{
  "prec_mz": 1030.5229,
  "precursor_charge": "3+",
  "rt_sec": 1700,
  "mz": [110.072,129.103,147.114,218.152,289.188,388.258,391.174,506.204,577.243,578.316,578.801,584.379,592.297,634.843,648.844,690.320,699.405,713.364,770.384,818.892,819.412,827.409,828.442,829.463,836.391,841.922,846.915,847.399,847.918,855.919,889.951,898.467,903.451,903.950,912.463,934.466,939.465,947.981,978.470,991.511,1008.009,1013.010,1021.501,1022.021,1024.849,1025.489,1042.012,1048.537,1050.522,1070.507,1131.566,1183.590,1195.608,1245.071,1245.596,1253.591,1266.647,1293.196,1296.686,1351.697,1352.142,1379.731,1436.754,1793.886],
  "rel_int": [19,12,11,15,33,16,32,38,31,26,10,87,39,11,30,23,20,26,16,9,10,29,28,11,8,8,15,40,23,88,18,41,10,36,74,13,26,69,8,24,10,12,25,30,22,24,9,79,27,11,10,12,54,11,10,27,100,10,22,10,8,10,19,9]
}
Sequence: N[Ammonia-loss]GVHDALKDHLIENNGIAFGYEDPVVAAK, moderate, 70%
Marked peaks: 147.114 -> y1; 218.152 -> y2; 289.188 -> y3; 388.258 -> y4; 584.379 -> y6; 699.405 -> y7; 828.442 -> y8; 991.511 -> y9; 1048.537 -> y10; 1195.608 -> y11; 1266.647 -> y12; 1379.731 -> y13; 1436.754 -> y14; 1793.886 -> y17; 391.174 -> b4; 506.204 -> b5; 577.243 -> b6; 690.320 -> b7; 1070.507 -> b10; 1183.590 -> b11; 592.297 -> b11(2+); 1296.686 -> b12; 648.844 -> b12(2+); 713.364 -> b13(2+); 770.384 -> b14(2+); 827.409 -> b15(2+); 855.919 -> b16(2+); 912.463 -> b17(2+); 947.981 -> b18(2+); 1021.501 -> b19(2+); 1131.566 -> b21(2+); 1253.591 -> b23(2+); 129.103 -> y1-H2O; 818.892 -> b15-NH3(2+); 846.915 -> b16-H2O(2+); 847.399 -> b16-NH3(2+); 903.451 -> b17-H2O(2+); 903.950 -> b17-NH3(2+); 939.465 -> b18-NH3(2+); 1013.010 -> b19-NH3(2+); 1245.071 -> b23-NH3(2+); 1024.849 -> parent-NH3(3+); 110.072 -> imm. H

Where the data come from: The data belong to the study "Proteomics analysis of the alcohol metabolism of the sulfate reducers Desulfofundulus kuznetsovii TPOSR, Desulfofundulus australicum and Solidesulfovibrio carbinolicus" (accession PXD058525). Conditions of this sample: material: cells; genotype: wild type; treatment: electron donor: ethanol; dose: 20 mM; medium: sulfate basal medium with cobalt and vitamin B12; time: mid-exponential phase. Cleavage enzyme: trypsin. MS instrument: Orbitrap Exploris 480 | fragmentation: HCD.